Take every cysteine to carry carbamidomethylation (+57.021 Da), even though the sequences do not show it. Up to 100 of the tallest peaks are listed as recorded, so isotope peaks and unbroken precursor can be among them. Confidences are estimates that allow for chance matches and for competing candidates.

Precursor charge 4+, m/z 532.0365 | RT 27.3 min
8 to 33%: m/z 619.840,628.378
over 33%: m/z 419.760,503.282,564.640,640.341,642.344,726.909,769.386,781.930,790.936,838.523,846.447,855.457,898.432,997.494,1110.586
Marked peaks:
y5	503.282
y6 +H	640.341
y7 +E	769.386
y8 +E	898.432
y9 +V	997.494
y10 +L	1110.586
y11(2+) +K	619.840
y13(2+) +LT	726.909
y14(2+) +Q	790.936
y15(2+) +E	855.457
y17(3+) +TN	642.344
y14-18(2+)	781.930
y15-18(2+)	846.447
ID: TVTNEQLTKLVEEHGAVEK
Confidence in the match: confident
Could also be: none
Calculated mass: 2124.1063 Da
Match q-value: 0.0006
Order not fixed by the main ion series: T1-V2, T3-N4, L7-T8, G15-K19

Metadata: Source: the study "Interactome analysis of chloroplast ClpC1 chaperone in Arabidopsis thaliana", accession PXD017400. In terms of species, the sample is from Arabidopsis thaliana. Conditions of this sample: material: rosette leaf, StrepTactin affinity eluate. Proteolysis was carried out with trypsin. Spectrometer: Q Exactive.